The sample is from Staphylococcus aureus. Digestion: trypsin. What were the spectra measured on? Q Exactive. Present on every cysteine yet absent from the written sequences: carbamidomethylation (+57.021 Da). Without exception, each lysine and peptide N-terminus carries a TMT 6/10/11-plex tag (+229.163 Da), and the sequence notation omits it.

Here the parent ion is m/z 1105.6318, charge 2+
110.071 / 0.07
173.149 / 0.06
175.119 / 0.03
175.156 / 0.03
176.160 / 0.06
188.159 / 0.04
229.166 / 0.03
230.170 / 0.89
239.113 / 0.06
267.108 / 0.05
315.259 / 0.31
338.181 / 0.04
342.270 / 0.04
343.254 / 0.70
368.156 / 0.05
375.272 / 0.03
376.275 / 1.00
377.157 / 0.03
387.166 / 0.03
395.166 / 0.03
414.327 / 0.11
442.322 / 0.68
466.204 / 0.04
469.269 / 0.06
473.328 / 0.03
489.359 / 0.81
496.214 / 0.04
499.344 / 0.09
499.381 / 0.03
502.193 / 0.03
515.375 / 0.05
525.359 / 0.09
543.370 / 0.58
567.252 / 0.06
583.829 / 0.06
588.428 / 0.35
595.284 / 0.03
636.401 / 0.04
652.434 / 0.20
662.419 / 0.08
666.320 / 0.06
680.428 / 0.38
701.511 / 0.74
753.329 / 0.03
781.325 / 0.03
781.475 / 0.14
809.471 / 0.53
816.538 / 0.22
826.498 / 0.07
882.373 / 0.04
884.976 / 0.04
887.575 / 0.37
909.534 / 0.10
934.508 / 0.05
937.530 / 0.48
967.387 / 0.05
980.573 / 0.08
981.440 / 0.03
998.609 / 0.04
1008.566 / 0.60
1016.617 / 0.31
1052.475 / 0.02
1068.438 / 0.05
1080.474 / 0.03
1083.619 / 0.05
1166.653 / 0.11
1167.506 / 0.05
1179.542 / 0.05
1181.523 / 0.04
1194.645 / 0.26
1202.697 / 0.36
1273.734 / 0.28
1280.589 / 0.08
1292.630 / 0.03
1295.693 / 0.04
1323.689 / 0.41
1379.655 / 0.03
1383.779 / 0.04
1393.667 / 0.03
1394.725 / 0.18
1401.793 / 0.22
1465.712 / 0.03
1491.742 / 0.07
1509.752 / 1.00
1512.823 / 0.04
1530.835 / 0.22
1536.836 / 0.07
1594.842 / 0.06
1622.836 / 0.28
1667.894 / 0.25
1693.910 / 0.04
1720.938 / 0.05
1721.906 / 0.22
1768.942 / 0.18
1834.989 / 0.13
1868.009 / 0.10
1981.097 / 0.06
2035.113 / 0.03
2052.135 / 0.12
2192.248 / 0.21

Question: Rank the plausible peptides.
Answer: IVTHEQAWEADLVIK, secure

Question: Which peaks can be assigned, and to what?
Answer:
ion	m/z
y1	376.28
y2	489.36
y3	588.43
y4	701.51
y5	816.54
y6	887.58
y7	1016.62
y8	1202.70
y9	1273.73
y10	1401.79
y11	1530.84
y12	1667.89
y13	1768.94
y13++	884.98
y14	1868.01
y14++	934.51
b1	343.25
b2	442.32
b3	543.37
b4	680.43
b5	809.47
b6	937.53
b7	1008.57
b8	1194.65
b9	1323.69
b10	1394.73
b11	1509.75
b12	1622.84
b13	1721.91
b14	1834.99
y7-H2O	998.61
y10-H2O	1383.78
y11-H2O	1512.82
b3-H2O	525.36
b4-H2O	662.42
b11-H2O	1491.74
a1	315.26
a2	414.33
a3	515.38
a4	652.43
a5	781.48
a6	909.53
a7	980.57
a8	1166.65
a9	1295.69
a12	1594.84
a13	1693.91
int. TH	239.11
int. HE	267.11
int. VTH	338.18
int. THE	368.16
int. HEQ-H2O	377.16
int. AWE	387.17
int. HEQ	395.17
int. HEQA	466.20
int. THEQ	496.21
int. WEAD	502.19
H immonium	110.07
cleaved tag	230.17

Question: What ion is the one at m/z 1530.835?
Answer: m/z 1530.835 is y11: the last 11 residues (EQAWEADLVIK), charge 1+.